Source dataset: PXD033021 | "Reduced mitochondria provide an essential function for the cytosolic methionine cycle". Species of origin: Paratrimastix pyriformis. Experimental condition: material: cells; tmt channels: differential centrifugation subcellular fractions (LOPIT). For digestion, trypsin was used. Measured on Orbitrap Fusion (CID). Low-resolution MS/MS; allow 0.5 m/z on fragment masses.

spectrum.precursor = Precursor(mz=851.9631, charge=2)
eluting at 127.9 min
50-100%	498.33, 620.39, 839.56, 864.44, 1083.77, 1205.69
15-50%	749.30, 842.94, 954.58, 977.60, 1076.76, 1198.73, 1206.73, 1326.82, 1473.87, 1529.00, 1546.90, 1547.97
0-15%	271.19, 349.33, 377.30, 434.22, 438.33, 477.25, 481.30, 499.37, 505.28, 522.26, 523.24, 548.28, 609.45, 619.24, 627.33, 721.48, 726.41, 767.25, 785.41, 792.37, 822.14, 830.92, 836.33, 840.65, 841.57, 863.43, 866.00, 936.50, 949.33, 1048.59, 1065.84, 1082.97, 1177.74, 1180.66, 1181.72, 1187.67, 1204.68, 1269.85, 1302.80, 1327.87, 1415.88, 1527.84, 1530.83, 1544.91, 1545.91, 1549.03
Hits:
1. (+229.16)-FGADEDIVEPILR	99%
Mods: a TMT 6/10/11-plex tag on the N-terminus; Chemical formula: C74[13C]4H124N17[15N]O24; Calculated mass: 1701.9140 Da; Explained intensity: 86%; Cleavages seen: 12 of 12; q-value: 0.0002
Fragment matches:
349.33 a1
377.30 b1
434.22 b2
477.25 a3
481.30 y4-NH3
498.33 y4
499.37 y4 13C
505.28 b3
609.45 y5-H2O
620.39 b4
627.33 y5
721.48 a5
726.41 y6
749.30 b5
839.56 y7
840.65 y7 13C
842.94 precursor-H2O++
864.44 b6
954.58 y8
977.60 b7
1048.59 a8
1065.84 y9-H2O
1076.76 b8
1083.77 y9
1177.74 a9
1180.66 y10-H2O
1181.72 y10-NH3
1187.67 b9-H2O
1198.73 y10
1205.69 b9
1206.73 b9 13C
1269.85 y11
1302.80 b10
1326.82 y12
1327.87 y12 13C
1415.88 b11
1529.00 b12